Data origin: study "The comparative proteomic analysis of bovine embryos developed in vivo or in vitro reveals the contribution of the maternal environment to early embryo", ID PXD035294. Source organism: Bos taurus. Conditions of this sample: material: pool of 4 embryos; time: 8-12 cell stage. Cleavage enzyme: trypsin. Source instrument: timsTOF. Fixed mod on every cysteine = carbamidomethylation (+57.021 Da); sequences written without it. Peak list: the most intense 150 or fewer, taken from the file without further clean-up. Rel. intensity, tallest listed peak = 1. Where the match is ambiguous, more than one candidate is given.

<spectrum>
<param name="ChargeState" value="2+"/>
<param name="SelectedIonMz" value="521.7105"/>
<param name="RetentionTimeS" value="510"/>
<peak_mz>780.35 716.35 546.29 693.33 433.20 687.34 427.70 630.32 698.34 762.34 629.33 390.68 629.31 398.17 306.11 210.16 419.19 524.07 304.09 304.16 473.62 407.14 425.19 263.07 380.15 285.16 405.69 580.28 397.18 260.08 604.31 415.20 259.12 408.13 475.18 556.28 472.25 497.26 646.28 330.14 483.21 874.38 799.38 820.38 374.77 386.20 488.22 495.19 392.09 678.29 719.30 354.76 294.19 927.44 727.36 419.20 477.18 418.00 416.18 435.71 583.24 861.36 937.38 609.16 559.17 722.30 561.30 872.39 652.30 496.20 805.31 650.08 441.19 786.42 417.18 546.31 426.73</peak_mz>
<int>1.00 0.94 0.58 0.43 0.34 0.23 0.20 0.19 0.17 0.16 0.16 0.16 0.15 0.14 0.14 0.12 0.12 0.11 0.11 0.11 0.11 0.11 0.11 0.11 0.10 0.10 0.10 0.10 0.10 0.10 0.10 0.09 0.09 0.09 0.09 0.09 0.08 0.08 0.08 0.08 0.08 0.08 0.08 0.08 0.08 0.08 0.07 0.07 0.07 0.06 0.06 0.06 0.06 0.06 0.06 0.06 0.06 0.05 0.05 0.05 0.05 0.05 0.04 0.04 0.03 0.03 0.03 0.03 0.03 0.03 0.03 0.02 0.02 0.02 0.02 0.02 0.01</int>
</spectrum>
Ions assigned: 433.20 y3 +EER, 546.29 y4 +L, 693.33 y5 +M[Oxidation], 780.35 y6 +S, 390.68 y6++, 263.07 b2 +DM[Oxidation], 415.20 y3-H2O, 416.18 y3-NH3, 629.33 y5-CH4SO, 762.34 y6-H2O, 495.19 internal M[Oxidation]SM[Oxidation]L, 417.18 y3-NH3 13C
Peptide call: DM[Oxidation]SM[Oxidation]LEER
Posterior probability: 98%
Calculated mass: 1041.4107 Da
Matched intensity: 34%
Bond coverage: 4 of 7
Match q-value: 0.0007
Protein's organism: Bos taurus
Observed mass: 1041.406 Da